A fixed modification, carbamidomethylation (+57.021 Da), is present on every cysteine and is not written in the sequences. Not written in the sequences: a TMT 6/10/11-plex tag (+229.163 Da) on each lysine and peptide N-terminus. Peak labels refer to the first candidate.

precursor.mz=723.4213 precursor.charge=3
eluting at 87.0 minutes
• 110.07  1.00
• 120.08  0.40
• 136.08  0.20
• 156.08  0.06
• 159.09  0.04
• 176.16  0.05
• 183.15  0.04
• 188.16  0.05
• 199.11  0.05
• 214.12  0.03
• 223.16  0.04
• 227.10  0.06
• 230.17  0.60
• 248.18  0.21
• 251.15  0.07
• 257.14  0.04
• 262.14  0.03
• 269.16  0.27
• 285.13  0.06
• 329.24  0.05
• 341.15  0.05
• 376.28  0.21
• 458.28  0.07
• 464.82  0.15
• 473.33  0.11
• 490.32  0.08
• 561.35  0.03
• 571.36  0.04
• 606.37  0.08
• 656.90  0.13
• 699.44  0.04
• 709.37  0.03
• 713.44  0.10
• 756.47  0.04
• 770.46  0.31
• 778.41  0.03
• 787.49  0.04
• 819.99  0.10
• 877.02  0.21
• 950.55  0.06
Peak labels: 269.16 y2+, 329.24 b1+, 458.28 b2+, 571.36 b3+, 464.82 b4++, 606.37 b7++, 656.90 b8++, 713.44 b9++, 770.46 b10++, 819.99 b11++, 877.02 b12++, 950.55 b13++, 251.15 y2-H2O+, 214.12 int(NV), 257.14 int(FH-CO), 285.13 int(FH), 110.07 imm(H), 120.08 imm(F), 230.17 whole tag
ID: VELKPGETLNVNFHL
Posterior probability: 99%
Calculated monoisotopic mass: 2167.2407 Da | Precursor mass error: +0.6 ppm | Backbone bonds with an ion: 11 of 14 | Protein match: Complement C3 (C3, Q2UVX4) | Residues: 461-475 | Precursor neutral mass: 2167.242 Da | Cleavage: one end was not made by the enzyme

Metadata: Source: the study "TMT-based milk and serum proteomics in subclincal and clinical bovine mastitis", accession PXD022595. Species: Bos taurus. Experimental condition: material: serum. Proteins were subjected to digestion with trypsin. Instrument for these spectra: Q Exactive.